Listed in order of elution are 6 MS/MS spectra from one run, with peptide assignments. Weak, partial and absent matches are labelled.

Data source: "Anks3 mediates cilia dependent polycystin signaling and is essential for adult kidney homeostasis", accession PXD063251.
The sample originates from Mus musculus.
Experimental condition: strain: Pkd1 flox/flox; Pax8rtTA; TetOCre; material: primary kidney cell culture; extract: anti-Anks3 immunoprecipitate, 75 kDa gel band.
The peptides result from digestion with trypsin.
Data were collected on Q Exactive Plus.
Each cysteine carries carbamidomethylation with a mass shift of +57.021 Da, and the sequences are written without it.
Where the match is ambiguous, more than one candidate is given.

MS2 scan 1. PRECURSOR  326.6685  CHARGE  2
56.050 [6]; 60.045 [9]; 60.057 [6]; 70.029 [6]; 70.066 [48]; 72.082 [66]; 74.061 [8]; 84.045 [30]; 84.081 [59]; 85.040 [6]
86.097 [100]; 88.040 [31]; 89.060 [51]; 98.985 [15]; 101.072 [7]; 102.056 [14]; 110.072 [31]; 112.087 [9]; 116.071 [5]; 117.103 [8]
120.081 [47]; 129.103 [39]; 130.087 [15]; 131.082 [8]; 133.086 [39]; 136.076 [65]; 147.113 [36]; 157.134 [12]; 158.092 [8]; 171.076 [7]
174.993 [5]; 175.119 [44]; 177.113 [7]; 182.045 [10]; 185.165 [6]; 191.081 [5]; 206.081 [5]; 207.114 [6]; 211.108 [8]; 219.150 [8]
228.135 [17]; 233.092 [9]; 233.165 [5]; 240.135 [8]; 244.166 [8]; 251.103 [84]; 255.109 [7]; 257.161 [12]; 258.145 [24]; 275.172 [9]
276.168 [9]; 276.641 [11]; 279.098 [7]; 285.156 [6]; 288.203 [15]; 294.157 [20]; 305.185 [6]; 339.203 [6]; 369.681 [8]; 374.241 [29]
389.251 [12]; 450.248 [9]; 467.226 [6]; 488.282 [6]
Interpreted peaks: nothing assigned
Plausible peptides: unassigned

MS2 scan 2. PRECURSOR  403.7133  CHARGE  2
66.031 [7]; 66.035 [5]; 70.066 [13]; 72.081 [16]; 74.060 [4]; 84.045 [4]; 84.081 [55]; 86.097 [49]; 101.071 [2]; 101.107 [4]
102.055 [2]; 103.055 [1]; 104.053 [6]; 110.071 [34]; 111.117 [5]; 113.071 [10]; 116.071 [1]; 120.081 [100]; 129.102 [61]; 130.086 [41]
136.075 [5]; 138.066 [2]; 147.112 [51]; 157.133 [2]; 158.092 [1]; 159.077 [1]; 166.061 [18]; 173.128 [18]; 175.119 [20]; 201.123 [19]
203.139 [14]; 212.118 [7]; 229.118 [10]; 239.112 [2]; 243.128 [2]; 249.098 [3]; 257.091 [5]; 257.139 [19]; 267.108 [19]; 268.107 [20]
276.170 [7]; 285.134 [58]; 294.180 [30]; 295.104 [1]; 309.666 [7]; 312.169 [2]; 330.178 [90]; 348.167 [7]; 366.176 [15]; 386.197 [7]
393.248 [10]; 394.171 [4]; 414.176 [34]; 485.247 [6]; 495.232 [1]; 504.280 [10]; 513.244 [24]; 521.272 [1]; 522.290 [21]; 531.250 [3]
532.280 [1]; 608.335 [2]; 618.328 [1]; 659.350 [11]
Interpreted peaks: nothing assigned
Plausible peptides: unidentified

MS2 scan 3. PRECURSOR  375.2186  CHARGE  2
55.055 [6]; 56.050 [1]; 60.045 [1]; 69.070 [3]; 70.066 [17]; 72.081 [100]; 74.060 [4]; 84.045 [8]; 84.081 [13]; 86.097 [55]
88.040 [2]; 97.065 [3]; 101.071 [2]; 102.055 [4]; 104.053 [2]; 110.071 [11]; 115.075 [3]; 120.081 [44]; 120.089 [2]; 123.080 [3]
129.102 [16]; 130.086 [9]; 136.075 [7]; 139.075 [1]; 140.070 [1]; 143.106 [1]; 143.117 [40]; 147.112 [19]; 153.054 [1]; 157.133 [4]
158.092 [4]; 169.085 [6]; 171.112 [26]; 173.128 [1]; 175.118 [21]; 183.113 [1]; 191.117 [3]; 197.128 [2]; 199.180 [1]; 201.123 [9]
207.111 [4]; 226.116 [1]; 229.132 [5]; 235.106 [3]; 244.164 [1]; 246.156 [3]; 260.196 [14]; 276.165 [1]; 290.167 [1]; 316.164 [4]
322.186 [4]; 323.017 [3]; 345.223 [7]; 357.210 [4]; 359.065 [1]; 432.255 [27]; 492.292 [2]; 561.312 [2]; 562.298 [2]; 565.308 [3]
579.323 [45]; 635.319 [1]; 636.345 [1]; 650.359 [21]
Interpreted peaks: 175.118 [y1], 246.156 [y2], 345.223 [y3], 432.255 [y4], 579.323 [y5], 290.167 [y5 2+], 650.359 [y6], 171.112 [b2], 158.092 [y1-NH3], 229.132 [y2-NH3], 561.312 [y5-H2O], 562.298 [y5-NH3], 143.117 [a2], 207.111 [internal-FS-CO], 235.106 [internal-FS], 60.045 [S immonium], 72.081 [V immonium], 120.081 [F immonium]
Plausible peptides:
1. VAFSVAR (fairly confident)
Precursor mass error: -0.7 ppm
Intensity explained: 58%
Order not fixed by the main ion series: none

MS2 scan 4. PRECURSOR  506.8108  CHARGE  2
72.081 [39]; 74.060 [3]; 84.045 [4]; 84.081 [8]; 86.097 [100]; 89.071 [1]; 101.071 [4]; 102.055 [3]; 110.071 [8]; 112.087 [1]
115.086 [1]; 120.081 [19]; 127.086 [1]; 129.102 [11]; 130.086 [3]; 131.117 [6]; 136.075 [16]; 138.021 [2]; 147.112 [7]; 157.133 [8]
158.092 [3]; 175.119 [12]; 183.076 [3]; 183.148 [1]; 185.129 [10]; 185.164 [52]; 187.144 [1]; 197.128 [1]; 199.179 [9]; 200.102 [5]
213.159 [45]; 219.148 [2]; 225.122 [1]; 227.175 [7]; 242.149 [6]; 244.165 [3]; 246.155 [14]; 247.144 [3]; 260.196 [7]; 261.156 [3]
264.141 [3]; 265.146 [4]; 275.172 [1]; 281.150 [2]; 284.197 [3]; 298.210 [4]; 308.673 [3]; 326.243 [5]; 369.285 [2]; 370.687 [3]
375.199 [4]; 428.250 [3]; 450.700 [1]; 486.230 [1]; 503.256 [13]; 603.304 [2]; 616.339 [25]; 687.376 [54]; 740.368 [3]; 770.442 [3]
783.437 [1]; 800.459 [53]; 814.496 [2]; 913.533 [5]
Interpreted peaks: 175.119 [y1], 246.155 [y2], 687.376 [y7], 800.459 [y8], 213.159 [b2], 326.243 [b3], 158.092 [y1-NH3], 783.437 [y8-NH3], 185.164 [a2], 157.133 [internal-LA-CO], 185.129 [internal-LA], 199.179 [internal-LL-CO], 200.102 [internal-AGA], 227.175 [internal-LL], 242.149 [internal-LAG], 72.081 [V immonium], 84.045 [E-H2O immonium], 86.097 [L/I immonium], 102.055 [E immonium], 112.087 [R-NH3 immonium]
Plausible peptides:
1. VLLELAGAAR (tentative)

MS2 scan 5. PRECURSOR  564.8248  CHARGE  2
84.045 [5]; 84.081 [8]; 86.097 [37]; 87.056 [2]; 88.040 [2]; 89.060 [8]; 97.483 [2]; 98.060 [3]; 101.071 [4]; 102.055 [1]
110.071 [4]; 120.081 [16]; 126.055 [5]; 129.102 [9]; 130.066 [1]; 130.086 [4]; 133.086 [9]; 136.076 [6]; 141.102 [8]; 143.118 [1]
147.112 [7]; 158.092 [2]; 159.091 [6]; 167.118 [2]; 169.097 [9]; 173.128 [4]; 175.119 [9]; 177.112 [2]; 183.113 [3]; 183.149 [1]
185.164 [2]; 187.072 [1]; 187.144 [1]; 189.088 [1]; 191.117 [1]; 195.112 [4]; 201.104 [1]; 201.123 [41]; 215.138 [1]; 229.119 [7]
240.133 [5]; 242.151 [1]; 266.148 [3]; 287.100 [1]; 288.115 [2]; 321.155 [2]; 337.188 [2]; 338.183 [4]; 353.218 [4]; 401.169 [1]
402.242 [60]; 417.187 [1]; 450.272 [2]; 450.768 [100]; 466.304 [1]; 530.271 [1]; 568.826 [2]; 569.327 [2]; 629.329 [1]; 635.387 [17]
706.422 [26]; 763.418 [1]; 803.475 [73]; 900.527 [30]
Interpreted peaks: nothing assigned
Plausible peptides: unknown

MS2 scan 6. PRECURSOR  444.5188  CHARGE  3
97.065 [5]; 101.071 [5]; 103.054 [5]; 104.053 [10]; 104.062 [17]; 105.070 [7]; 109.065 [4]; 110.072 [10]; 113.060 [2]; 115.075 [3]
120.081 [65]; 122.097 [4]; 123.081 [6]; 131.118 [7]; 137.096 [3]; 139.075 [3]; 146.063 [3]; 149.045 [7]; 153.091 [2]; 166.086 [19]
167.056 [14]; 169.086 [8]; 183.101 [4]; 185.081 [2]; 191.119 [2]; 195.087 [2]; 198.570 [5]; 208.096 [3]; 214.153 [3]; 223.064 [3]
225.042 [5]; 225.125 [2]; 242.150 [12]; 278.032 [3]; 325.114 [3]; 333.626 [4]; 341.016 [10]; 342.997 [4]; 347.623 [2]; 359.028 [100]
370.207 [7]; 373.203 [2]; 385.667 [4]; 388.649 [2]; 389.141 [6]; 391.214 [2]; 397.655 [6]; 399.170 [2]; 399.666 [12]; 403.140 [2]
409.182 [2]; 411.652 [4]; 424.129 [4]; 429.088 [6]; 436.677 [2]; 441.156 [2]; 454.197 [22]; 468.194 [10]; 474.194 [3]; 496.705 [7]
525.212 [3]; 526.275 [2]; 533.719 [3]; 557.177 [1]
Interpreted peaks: nothing assigned
Plausible peptides: unknown